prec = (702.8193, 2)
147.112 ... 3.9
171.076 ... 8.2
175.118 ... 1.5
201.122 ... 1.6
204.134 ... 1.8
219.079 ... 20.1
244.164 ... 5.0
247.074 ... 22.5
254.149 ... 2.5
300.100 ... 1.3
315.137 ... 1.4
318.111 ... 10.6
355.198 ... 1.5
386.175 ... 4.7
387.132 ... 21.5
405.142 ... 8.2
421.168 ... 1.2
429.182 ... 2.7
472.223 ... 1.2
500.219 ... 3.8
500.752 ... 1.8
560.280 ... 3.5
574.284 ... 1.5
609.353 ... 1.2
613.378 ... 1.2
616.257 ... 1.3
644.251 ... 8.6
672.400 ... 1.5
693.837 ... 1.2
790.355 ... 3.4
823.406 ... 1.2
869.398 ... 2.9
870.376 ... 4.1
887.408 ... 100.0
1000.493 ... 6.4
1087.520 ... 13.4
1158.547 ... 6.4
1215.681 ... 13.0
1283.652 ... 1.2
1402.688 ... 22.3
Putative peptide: DMASLPSESNEPK
Certainty: very strong
Modifications: none
Monoisotopic mass: 1403.6239 Da
Precursor mass error: +0.1 ppm
Intensity explained: 77%
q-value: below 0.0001
Protein: SEC23-interacting protein (SEC23IP, Q9Y6Y8)
Location: 734-746
Protein's organism: Homo sapiens
Observed mass: 1403.624 Da
Order taken from the database: D1-M2, S7-E8, S9-E11
Annotation: y1+ at 147.112; int(SL) at 201.122; a2+ at 219.079; y2+ at 244.164; b2+ at 247.074; b3-H2O+ at 300.100; b3+ at 318.111; y3-H2O+ at 355.198; b4-H2O+ at 387.132; b4+ at 405.142; b5-H2O+ at 500.219; y9++ at 500.752; y5+ at 574.284; int(PSESNE) at 644.251; y7+ at 790.355; y8-H2O+ at 869.398; y8-NH3+ at 870.376; y8+ at 887.408; y9+ at 1000.493; y10+ at 1087.520; y11+ at 1158.547

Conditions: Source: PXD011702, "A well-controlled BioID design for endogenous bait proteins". In terms of species, the sample is from Homo sapiens. HCT116 cells, doxorubicin 1 µM and biotin 50 µM for 24 h, RIPA lysis, streptavidin bead enrichment of biotinylated proteins, on-bead trypsin digestion, label-free LC-MS/MS on Q Exactive (HCD). Sample details: strain: HCT116; material: cells; treatment: doxorubicin and biotin; dose: doxorubicin 1 µM; biotin 50 µM; time: 24 h; medium: McCoy's 5A with dialyzed FBS; extract: streptavidin enrichment of biotinylated proteins. The digesting enzyme was trypsin. Acquisition instrument: Q Exactive. Fragment m/z values are singly charged equivalents where a charge could be assigned, and as recorded otherwise.